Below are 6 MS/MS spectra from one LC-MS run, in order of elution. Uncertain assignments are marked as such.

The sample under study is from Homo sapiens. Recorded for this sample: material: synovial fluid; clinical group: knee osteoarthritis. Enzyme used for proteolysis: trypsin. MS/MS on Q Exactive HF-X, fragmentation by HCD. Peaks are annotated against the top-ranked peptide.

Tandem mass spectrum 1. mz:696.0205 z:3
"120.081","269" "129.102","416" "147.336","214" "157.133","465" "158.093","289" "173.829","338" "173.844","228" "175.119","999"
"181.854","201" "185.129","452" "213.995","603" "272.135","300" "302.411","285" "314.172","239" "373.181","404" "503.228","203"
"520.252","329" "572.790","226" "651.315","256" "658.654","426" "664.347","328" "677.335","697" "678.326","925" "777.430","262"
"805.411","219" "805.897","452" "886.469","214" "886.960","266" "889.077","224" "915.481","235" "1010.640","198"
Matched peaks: 664.347 -> y6; 777.430 -> y7; 572.790 -> y10 2+; 805.411 -> y14 2+; 886.960 -> y15 2+; 185.129 -> b2; 314.172 -> b3; 805.897 -> b14 2+; 129.102 -> y1-H2O; 157.133 -> a2
First choice: LAEYHAK(cm)ATEHLSTLSEK
Match probability: 35%
Lower-ranked matches: nothing close

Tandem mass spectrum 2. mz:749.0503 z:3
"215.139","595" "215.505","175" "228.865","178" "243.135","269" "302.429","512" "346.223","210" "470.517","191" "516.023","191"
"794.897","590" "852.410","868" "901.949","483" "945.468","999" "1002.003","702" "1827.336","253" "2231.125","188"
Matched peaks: 794.897 -> y13 2+; 852.410 -> y14 2+; 901.949 -> y15 2+; 945.468 -> y16 2+; 1002.003 -> y17 2+; 243.135 -> b2; 215.139 -> a2
First choice: EILSVDC(cam)STNNPSQAK(cam)LRR
Match probability: 30%
Lower-ranked matches: nothing close

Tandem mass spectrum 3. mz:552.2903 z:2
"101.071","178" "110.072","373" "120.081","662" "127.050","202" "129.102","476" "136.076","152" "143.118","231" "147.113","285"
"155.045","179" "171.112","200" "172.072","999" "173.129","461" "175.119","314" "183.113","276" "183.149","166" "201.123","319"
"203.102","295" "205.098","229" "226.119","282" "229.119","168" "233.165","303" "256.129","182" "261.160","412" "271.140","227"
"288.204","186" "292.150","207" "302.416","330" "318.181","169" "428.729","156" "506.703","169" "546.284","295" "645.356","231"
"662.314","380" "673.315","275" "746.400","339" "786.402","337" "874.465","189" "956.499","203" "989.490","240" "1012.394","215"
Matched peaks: 147.113 -> y1; 673.315 -> y6; 786.402 -> y7; 956.499 -> y9; 205.098 -> b2; 318.181 -> b3; 546.284 -> b5; 129.102 -> y1-H2O; 271.140 -> y5-NH3 2+; 120.081 -> immonium F
First choice: FGLLDED(-h2o)GKK
Match probability: 40%
Lower-ranked matches: FGLLD(-h2o)EDGKK, 35%; FGLLDE(-h2o)DGKK, 15%

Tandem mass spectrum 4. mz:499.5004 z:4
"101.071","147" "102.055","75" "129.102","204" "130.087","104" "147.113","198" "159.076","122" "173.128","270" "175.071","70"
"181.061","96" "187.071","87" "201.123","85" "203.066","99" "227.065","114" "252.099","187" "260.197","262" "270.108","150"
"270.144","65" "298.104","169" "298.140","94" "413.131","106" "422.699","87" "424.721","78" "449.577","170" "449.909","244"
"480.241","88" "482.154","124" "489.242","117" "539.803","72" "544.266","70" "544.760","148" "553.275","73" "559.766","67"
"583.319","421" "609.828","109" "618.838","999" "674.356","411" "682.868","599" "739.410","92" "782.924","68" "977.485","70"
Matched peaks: 147.113 -> y1; 260.197 -> y2; 539.803 -> y9 2+; 583.319 -> y10 2+; 618.838 -> y11 2+; 682.868 -> y12 2+; 739.410 -> y13 2+; 782.924 -> y14 2+; 129.102 -> y1-H2O; 130.087 -> y1-NH3; 609.828 -> y11-H2O 2+; 674.356 -> y12-NH3 2+; 227.065 -> b2-H2O; 298.104 -> b3-H2O; 413.131 -> b4-H2O; 102.055 -> a1; 159.076 -> internal AS; 173.128 -> internal SL-CO; 175.071 -> internal DS-CO; 187.071 -> internal N(deam)A; 201.123 -> internal SL; 203.066 -> internal DS; 101.071 -> immonium Q
First choice: EN(deam)ADSLQASLRPHADELK
Match probability: 85%
Lower-ranked matches: nothing close
Chemical formula: C83H135N25O32; Backbone bonds with an ion: 8 of 17

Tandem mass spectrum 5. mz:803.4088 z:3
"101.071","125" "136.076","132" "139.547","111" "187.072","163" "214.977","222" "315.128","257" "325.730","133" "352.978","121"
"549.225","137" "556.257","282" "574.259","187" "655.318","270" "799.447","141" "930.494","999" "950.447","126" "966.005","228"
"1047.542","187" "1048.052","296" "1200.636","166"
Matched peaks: 1200.636 -> y10; 930.494 -> y16 2+; 966.005 -> y17 2+; 1047.542 -> y18 2+; 187.072 -> b2; 315.128 -> b3; 549.225 -> b5; 101.071 -> immonium Q; 136.076 -> immonium Y; 1048.052 -> y18 2+ isotope
First choice: DAQYAPGYDKVK(cam)DISEVVTPR
Match probability: 20%
Lower-ranked matches: DAQYAPGYDK(cam)VKDISEVVTPR, 5%

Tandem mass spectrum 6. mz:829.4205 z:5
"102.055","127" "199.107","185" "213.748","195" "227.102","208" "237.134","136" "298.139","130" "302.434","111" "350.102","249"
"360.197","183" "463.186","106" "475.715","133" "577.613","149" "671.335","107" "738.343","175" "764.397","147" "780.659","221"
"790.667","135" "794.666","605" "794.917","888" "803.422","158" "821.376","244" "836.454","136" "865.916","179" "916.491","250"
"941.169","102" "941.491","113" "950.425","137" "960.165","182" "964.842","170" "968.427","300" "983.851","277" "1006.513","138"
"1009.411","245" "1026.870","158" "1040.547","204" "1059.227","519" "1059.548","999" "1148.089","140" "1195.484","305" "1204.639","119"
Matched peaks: nothing assigned
First choice: no reliable match